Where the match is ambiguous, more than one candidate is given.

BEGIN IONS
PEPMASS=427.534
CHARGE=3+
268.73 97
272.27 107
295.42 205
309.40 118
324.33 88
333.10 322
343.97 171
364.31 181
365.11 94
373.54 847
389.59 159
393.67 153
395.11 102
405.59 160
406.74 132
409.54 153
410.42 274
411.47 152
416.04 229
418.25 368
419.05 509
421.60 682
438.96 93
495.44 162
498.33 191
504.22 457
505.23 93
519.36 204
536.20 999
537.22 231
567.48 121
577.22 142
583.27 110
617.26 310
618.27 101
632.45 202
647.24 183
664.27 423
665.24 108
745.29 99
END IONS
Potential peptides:
#1 DKMEIQMEEK - 99%
PTMs: none; Explained intensity: 57%; Protein match: 28S ribosomal protein S27, mitochondrial (BEMITA_LOCUS6163, A0A9P0A9W4); Residues: 404-413
Assignments: y4 2+ at 268.73, b5 2+ at 309.40, y5 2+ at 333.10, b6-H2O 2+ at 364.31, b6 2+ at 373.54, precursor-H2O 3+ at 421.60, b7 2+ at 438.96, b4 at 504.22, b4 13C at 505.23, y8 2+ at 519.36, y4 at 536.20, y4 13C at 537.22, y9 2+ at 583.27, b5 at 617.26, b5 13C at 618.27, y5 at 664.27, y5 13C at 665.24, b6 at 745.29

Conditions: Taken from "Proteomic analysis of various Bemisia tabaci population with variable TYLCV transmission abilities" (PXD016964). organism=Bemisia tabaci. Proteins were subjected to digestion with trypsin. Acquisition was done on LTQ Orbitrap Velos. The fragment scans are low resolution (about ±0.5 m/z).